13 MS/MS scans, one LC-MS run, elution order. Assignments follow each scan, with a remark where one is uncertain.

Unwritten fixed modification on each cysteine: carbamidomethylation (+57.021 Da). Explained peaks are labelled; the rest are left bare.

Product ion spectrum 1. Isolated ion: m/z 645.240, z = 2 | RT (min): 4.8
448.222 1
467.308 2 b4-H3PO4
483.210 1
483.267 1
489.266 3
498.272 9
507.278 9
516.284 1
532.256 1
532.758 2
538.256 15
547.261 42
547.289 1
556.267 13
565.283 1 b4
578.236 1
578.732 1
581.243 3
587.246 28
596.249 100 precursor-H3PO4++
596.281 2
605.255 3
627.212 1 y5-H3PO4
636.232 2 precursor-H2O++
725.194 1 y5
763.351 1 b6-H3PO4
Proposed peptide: KRS[+79.9663]IS[+79.9663]ESS[+79.9663]R - 0.20 / KRS[+79.9663]IS[+79.9663]ES[+79.9663]SR - 0.20 / KRS[+79.9663]ISES[+79.9663]S[+79.9663]R - 0.10 / another sequence or form - 0.50
Localization is not certain.

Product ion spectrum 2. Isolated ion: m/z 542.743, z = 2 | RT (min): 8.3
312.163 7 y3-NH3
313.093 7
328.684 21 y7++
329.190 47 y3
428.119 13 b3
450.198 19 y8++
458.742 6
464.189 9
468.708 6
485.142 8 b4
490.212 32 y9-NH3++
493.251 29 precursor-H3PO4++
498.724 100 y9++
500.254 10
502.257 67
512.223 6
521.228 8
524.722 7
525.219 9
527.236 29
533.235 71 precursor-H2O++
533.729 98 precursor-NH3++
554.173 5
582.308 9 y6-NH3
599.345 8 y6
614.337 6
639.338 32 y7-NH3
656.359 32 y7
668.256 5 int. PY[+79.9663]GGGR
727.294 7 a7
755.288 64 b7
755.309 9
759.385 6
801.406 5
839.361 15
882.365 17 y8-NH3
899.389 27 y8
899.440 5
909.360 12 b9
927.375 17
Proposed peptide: SPY[+79.9663]GGGRPGR selected as M+1 - 0.90

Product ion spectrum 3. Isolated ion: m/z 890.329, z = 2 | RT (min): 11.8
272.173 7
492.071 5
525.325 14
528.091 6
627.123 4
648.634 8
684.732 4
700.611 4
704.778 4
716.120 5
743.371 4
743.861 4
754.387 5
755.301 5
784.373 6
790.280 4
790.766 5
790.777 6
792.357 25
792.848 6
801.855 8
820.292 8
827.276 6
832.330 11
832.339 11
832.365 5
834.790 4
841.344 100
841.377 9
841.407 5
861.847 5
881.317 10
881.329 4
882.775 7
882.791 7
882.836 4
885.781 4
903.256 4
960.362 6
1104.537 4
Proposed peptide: no reliable match

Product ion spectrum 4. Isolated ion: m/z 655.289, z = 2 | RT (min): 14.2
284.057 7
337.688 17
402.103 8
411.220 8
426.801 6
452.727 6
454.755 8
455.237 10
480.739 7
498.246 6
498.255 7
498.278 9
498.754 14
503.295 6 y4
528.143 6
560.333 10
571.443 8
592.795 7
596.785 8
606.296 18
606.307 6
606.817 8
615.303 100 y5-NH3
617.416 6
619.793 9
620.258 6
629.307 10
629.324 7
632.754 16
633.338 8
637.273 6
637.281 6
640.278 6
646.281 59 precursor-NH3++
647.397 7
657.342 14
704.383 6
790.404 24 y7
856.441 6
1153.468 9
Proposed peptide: Y[+79.9663]FQSAEEAKR selected as M+1 - 0.20 / YFQS[+79.9663]AEEAKR selected as M+1 - 0.05 / another sequence or form - 0.75
Localization is not certain.

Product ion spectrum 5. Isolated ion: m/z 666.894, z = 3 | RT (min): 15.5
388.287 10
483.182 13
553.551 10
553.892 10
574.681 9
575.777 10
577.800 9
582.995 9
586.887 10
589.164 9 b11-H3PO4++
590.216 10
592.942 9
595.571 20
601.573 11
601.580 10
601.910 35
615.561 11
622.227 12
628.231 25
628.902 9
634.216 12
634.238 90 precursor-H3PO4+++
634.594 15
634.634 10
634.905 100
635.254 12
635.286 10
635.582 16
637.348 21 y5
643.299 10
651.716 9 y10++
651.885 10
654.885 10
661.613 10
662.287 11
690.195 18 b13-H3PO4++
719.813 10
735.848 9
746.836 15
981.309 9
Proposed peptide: GSS[+79.9663]DGRGS[+79.9663]DS[+79.9663]ESDLPHR - 0.10 / VENMS[+79.9663]SNQDGNDSDEFM - 0.10 / GSS[+79.9663]DGRGSDS[+79.9663]ES[+79.9663]DLPHR - 0.10 / GSS[+79.9663]DGRGS[+79.9663]DSES[+79.9663]DLPHR - 0.05 / another sequence or form - 0.65

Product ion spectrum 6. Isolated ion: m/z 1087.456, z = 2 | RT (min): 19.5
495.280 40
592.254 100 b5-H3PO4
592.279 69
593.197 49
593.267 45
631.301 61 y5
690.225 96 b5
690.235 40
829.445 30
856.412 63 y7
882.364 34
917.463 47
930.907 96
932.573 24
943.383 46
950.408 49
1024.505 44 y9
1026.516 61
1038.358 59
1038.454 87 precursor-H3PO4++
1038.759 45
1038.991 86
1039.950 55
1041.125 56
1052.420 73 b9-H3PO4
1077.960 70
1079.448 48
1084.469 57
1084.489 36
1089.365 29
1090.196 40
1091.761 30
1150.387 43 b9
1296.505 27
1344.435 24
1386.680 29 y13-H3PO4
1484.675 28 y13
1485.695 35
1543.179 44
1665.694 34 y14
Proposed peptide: AKT[+79.9663]QT[+79.9663]PPVS[+79.9663]PAPQPTEER - 0.85 / another sequence or form - 0.15

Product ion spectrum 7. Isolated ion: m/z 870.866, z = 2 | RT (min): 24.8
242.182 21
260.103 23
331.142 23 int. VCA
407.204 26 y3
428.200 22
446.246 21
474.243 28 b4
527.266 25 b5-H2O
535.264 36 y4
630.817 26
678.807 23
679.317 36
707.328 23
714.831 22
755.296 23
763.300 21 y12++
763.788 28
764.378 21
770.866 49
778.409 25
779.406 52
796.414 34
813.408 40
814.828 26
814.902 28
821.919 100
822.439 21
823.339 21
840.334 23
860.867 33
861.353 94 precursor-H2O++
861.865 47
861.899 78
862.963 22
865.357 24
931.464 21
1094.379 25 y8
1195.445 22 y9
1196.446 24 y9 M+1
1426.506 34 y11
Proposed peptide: ITVCATNDS[+79.9663]YQMTR selected as M+1 - 0.60 / ITVCATNDSY[+79.9663]QMTR selected as M+1 - 0.15 / another sequence or form - 0.25
Localization is not certain.

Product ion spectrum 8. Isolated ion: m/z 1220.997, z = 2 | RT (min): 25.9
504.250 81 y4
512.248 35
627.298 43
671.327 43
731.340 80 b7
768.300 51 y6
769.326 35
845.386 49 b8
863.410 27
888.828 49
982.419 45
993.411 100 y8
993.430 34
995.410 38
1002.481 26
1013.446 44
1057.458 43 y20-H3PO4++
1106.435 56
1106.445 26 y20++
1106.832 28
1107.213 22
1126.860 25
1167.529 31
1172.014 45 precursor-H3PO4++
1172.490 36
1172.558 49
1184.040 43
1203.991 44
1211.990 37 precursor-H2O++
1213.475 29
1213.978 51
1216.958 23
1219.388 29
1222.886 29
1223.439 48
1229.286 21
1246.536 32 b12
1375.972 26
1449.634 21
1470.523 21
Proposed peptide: TQPSMVSNPGSCSDPQPS[+79.9663]PEMK - 0.85 / another sequence or form - 0.15

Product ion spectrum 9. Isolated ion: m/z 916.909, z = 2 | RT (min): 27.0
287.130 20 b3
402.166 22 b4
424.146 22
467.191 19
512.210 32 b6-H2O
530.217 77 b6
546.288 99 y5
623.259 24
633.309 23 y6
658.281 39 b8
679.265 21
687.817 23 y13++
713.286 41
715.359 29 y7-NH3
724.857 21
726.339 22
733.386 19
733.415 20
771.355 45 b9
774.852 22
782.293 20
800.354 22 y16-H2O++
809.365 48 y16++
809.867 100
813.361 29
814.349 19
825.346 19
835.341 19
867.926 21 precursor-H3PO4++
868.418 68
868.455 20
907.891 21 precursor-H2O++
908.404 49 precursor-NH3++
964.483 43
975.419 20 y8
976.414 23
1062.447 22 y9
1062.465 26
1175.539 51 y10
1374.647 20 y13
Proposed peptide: SQAN[+0.9840]GAGALSY[+79.9663]VSPNTSK - 0.60 / another sequence or form - 0.40

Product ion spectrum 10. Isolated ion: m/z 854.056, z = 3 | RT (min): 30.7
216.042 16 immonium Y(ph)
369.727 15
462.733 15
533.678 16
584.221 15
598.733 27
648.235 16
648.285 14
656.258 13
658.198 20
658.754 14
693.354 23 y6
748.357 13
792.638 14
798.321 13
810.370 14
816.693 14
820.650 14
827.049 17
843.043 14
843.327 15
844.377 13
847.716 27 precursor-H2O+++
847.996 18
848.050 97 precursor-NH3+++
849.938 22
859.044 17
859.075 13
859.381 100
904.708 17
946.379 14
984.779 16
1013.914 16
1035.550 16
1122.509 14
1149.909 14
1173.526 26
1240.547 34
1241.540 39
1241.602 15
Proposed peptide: NTDY[+79.9663]TELHQQNTDLIYQTGPK selected as M+1 - 0.45 / another sequence or form - 0.55

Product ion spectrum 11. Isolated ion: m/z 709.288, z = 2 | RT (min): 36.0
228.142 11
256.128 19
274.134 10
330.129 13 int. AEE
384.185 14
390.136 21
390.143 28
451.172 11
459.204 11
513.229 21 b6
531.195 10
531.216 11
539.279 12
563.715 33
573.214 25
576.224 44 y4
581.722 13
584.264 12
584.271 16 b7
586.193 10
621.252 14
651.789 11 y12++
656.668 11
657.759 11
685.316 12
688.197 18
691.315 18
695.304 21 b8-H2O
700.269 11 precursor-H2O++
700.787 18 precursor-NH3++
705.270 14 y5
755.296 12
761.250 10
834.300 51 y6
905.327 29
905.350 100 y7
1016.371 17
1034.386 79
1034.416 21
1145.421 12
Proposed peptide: DTAGPAAEEFSS[+79.9663]R - 0.30 / DTAGPAAEEFS[+79.9663]SR - 0.10 / another sequence or form - 0.60
Localization is not certain.

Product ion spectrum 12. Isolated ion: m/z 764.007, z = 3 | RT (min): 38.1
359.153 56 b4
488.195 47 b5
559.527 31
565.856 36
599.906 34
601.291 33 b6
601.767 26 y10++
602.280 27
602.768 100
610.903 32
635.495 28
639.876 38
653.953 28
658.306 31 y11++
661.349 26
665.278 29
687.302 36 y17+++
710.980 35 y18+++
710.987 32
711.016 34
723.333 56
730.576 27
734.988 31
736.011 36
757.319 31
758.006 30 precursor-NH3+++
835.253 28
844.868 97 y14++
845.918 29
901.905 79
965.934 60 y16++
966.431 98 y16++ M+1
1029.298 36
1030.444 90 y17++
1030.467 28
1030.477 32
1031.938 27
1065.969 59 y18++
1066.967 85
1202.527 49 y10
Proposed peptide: SAAEELDEEIPVSSHY[+79.9663]FASK selected as M+1 - 0.90

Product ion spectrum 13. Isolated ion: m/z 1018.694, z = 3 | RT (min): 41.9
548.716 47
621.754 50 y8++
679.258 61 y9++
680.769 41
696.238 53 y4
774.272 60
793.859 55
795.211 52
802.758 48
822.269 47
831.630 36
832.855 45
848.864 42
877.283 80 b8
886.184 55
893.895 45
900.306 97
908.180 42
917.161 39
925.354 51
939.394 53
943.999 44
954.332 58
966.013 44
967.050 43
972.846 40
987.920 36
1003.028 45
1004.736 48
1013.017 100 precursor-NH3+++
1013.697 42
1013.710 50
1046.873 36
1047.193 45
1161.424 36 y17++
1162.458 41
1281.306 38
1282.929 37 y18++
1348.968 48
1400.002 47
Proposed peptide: SAAEMY[+79.9663]GSSFDLDY[+79.9663]DFQRDYY[+79.9663]DR - 0.30 / SAAEMY[+79.9663]GSSFDLDY[+79.9663]DFQRDY[+79.9663]YDR - 0.15 / SAAEMY[+79.9663]GSS[+79.9663]FDLDYDFQRDYY[+79.9663]DR - 0.05 / another sequence or form - 0.50
Localization is not certain.

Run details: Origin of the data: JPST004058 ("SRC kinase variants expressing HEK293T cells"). Taxon: Homo sapiens. Experimental condition: strain: HEK293T; material: cell lysate; extract: TiO2 phosphopeptide enrichment. Cleaved with trypsin.